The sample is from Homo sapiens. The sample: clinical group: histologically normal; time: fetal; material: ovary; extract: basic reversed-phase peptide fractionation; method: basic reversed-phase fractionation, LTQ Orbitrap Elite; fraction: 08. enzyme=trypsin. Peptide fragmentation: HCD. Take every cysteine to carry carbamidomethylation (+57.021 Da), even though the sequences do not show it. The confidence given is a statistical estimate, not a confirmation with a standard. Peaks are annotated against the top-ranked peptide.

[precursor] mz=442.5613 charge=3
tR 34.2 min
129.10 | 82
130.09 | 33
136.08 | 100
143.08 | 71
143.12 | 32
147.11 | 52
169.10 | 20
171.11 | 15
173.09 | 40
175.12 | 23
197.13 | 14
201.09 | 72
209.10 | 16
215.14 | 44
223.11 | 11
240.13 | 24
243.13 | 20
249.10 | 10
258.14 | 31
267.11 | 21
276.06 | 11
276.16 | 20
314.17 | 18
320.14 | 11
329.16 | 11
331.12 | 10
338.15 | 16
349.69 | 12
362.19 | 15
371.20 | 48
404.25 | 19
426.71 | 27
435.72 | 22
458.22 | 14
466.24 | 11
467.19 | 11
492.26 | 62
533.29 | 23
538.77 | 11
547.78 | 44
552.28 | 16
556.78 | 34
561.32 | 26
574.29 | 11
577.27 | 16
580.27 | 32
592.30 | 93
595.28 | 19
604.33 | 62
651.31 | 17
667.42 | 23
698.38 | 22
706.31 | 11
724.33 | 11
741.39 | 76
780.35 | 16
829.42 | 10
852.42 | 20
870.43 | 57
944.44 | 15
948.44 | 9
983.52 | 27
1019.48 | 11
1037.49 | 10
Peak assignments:
ion	m/z
y1	147.11
y2	276.16
y3	404.25
y4	533.29
y5	604.33
y6	741.39
y6++	371.20
y7	870.43
y7++	435.72
y8	983.52
y8++	492.26
y9++	556.78
y10++	592.30
b1	143.08
y1-H2O	129.10
y1-NH3	130.09
y2-H2O	258.14
y6-H2O++	362.19
y7-H2O	852.42
y7-H2O++	426.71
y9-H2O++	547.78
int. AE-CO	173.09
int. AE	201.09
int. HA	209.10
int. EI-CO	215.14
int. EI	243.13
int. EH-H2O	249.10
int. EH	267.11
int. AEI	314.17
int. EHA-H2O	320.14
int. EHA	338.15
int. AEKE	458.22
int. HAEK	466.24
int. EHAE	467.19
Assignment: (carb)-VAEIEHAEKEK
Match confidence: 99%
Elemental formula: C56H92N16O21; Calculated monoisotopic mass: 1324.6623 Da; Error: -0.2 ppm; Cleavages seen: 10 of 10; Source protein: T-complex protein 1 subunit beta (CCT2, P78371); Measured neutral mass: 1324.662 Da